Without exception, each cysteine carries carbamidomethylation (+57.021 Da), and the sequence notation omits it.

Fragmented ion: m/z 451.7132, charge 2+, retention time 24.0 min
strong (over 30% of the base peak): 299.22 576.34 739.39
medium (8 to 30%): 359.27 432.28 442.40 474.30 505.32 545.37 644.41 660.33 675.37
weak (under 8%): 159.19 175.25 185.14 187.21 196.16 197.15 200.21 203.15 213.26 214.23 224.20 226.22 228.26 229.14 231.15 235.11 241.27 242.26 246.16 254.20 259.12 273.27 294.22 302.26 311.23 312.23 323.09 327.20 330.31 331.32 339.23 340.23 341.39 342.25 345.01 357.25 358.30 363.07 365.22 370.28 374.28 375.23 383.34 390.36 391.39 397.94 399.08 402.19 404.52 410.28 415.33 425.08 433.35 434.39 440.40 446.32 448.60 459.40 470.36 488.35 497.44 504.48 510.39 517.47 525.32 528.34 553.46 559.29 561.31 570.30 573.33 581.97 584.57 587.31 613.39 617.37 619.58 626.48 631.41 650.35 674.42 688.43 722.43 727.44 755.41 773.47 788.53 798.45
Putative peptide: YYAMQAR
Est. probability: 99%
Alternative assignments: none
Modified residues: none | Calculated mass: 901.4116 Da | Share of listed intensity explained: 41% | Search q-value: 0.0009
Ion assignments:
175.25  y1
246.16  y2
299.22  a2
327.20  b2
357.25  y3-NH3
358.30  y3-NH3 13C
374.28  y3
375.23  y3 13C
488.35  y4-NH3
505.32  y4
559.29  y5-NH3
576.34  y5
739.39  y6

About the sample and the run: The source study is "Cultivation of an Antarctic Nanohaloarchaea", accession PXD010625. The sample: run type: fraction series; organism: Candidatus Nanohaloarchaeum antarcticus with Halorubrum lacusprofundi (enrichment co-culture); material: cells (whole cell protein extract); extract: SDS-PAGE gel slice, in-gel trypsin digest; fraction: gel slice 95-175 kDa. The peptides result from digestion with trypsin. Run on Orbitrap Fusion Lumos. Fragment masses are of low resolution, good to about 0.5 m/z.